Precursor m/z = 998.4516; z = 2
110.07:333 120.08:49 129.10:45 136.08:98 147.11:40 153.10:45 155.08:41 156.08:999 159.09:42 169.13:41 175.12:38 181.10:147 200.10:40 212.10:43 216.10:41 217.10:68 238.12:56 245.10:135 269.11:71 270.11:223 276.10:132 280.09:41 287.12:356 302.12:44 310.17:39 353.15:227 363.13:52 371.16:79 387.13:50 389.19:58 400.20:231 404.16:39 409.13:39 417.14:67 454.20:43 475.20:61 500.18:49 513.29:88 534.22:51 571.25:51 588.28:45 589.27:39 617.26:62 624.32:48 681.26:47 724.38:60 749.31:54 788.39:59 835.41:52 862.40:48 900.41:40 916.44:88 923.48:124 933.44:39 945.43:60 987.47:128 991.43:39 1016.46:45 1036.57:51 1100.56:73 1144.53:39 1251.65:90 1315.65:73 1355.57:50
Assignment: M[Oxidation]PGDTYSQLAQM[Oxidation]QILMH [98%]
Modifications: oxidation on M1 and oxidation on M12
Elemental formula: C84H134N22O28S3
Calculated mass: 1994.8900 Da
Share of listed intensity explained: 82%
Cleavages seen: 13 of 16
Neutral mass: 1994.889 Da
Ions assigned: 156.08: y1, 287.12: y2, 400.20: y3, 513.29: y4, 788.39: y6, 916.44: y7, 987.47: y8, 1100.56: y9, 1315.65: y11, 245.10: b2, 302.12: b3, 417.14: b4, 681.26: b6, 1355.57: b12, 269.11: y2-H2O, 624.32: y5-NH3, 724.38: y6-CH4SO, 923.48: y8-CH4SO, 1251.65: y11-CH4SO, 181.10: b2-CH4SO, 238.12: b3-CH4SO, 353.15: b4-CH4SO, 454.20: b5-CH4SO, 500.18: b5-H2O, 617.26: b6-CH4SO, 945.43: b9-CH4SO, 991.43: b9-H2O, 1144.53: b11-CH4SO, 217.10: a2, 155.08: internal-PG, 200.10: internal-AQ, 216.10: internal-SQ, 270.11: internal-PGD, 276.10: internal-QM[Oxidation], 371.16: internal-PGDT, 389.19: internal-M[Oxidation]QI, 404.16: internal-QM[Oxidation]Q, 475.20: internal-AQM[Oxidation]Q, 534.22: internal-PGDTY, 110.07: Imm-H, 136.08: Imm-Y

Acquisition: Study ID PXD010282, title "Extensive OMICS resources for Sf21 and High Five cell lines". The study's record names Spodoptera frugiperda and Trichoplusia ni. Sample conditions: strain: Sf21; material: cells; extract: tryptic peptides, high pH reversed-phase prefractionated; method: MaxQuant Andromeda peak list, HCD FTMS. Protease for the digest: trypsin. Fragments with a clear isotope pattern were recalculated as singly charged ions.